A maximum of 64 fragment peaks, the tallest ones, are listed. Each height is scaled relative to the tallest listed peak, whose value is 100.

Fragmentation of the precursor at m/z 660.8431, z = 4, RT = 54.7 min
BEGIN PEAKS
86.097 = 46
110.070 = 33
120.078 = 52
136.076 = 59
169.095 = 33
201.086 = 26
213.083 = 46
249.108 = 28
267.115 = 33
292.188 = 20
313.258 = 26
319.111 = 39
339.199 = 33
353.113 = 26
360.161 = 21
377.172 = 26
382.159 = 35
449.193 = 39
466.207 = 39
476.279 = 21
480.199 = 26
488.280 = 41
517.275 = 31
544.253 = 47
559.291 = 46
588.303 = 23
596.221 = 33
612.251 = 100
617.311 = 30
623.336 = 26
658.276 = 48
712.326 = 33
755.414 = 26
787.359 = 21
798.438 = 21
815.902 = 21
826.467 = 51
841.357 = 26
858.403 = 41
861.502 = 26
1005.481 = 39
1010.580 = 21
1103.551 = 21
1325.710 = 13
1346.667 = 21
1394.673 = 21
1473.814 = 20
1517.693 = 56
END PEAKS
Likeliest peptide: LAPDFKAPAVLGNNEVDEHFELSK, probability 60%
Ion assignments:
ion	m/z
y4+	476.279
y5+	623.336
y9+	1103.551
y13+	1517.693
y14++	815.902
b10+	1010.580
imm(L/I)	86.097
imm(H)	110.070

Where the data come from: The sample: organism: Helicobacter pylori. The proteins underwent trypsin digestion.